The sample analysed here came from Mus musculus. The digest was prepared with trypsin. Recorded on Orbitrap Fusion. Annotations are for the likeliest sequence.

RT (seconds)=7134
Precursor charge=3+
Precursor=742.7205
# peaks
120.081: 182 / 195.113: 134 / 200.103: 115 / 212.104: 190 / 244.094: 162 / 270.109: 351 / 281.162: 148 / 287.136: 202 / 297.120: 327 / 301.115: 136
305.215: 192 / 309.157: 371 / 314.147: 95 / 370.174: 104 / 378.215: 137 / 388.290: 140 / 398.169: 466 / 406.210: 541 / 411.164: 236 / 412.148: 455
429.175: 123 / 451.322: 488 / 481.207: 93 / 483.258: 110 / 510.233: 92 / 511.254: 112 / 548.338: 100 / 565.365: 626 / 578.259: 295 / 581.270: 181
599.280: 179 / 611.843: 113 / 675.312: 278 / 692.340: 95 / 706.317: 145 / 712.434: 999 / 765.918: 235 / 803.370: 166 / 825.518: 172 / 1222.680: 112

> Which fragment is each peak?
y1	451.322
y2	565.365
y3	712.434
y4	825.518
y8	1222.680
y8++	611.843
y11++	765.918
b3	314.147
b4	429.175
b6	599.280
y2-NH3	548.338
b3-NH3	297.120
b4-H2O	411.164
b4-NH3	412.148
b5-H2O	510.233
b6-H2O	581.270
int(PP)	195.113
int(PN)	212.104
int(QD)	244.094
int(PGD)	270.109
int(GQD)	301.115
int(PPN)	309.157
int(PGDQ)	398.169
int(PPPN)	406.210
int(PNPGD)	481.207
int(PGDQI)	511.254
int(PPNPGD)	578.259
F immonium	120.081
cleaved tag	305.215

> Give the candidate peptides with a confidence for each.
{"QGQDVAPPPNPGDQIFNK(+304.21)": "confident"}

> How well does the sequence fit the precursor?
The computed m/z is 742.7207; the error is therefore -0.2 ppm.

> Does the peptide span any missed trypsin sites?
No missed sites.

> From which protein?
Microtubule-associated protein RP/EB family member 3 (Mapre3, Q6PER3), residues 131 to 148.